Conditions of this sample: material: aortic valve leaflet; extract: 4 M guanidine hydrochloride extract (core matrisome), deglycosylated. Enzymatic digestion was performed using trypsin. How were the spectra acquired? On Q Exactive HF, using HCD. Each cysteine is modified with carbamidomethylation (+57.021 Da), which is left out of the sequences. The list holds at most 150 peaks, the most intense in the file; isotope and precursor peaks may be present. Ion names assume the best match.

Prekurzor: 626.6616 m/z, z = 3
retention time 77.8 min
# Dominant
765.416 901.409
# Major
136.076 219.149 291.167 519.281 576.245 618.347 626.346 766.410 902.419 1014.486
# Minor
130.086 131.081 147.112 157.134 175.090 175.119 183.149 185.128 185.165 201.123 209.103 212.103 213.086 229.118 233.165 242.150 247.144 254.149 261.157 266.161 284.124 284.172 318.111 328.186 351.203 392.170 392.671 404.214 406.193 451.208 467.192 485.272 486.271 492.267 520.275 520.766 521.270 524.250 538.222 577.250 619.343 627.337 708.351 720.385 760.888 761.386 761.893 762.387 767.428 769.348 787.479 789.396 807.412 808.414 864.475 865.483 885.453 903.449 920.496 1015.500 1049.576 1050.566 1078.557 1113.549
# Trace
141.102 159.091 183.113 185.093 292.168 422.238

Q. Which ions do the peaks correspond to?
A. 765.416 y7 | 901.409 b8 | 519.281 y5 | 576.245 b5 | 902.419 b8 iso1 | 291.167 y3 | 1014.486 b9 | 219.149 internal-VF-28 | 618.347 y6 | 406.193 y4 | 247.144 internal-VF | 864.475 y8 | 201.123 internal-ID-28 | 147.112 y1 | 865.483 y8 iso1 | 130.086 y1-17 | 451.208 b8^2 | 284.124 internal-EGP | 229.118 internal-ID | 577.250 b5 iso1 | 1113.549 b10 | 769.348 b7-17 | 328.186 internal-DLV | 292.168 y3 iso1

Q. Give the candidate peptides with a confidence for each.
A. KCTEGPIDLVFVIDGSK (firm, 99%)
Probably mixed in: KVADALTNAVAHVDDMPNALSALSDLHAHK (5+), giving 284.172 y2 | 485.272 b5 | 492.267 y4 | 807.412 y7 | 920.496 y8